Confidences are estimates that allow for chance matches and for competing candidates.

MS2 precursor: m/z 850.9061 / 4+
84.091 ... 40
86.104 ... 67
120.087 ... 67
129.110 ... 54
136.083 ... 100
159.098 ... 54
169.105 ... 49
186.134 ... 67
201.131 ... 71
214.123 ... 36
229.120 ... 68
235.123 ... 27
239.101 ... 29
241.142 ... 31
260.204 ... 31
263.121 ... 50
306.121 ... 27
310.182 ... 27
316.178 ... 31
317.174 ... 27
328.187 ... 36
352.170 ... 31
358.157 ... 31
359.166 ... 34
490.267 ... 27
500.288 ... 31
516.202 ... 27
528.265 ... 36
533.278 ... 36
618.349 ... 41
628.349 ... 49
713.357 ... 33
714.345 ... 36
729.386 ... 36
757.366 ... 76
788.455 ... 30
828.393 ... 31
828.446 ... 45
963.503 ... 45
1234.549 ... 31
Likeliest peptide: RTEIQEAYENIDIEDLIANEPMVVSMSYK, probable, 90%
Chemical formula: C147H234N36O52S2 | Theoretical neutral mass: 3399.6214 Da | Protein's organism: Helicobacter pylori | Neutral mass: 3399.595 Da | Residues whose order the peaks leave open: R1-I4, Y8-N10, I11-V23, V24-S25, M26-S27, Y28-K29
Matched peaks:
y(2) 310.182
y(4) 528.265
y(6) 714.345
b(4) 500.288
b(5) 628.349
b(6) 757.366
b(7) 828.446
b(10) 1234.549
b(2)-17 241.142
a(1) 129.110

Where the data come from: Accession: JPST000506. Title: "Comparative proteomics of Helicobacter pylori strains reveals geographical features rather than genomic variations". The sample: organism: Helicobacter pylori. Proteolysis was carried out with trypsin.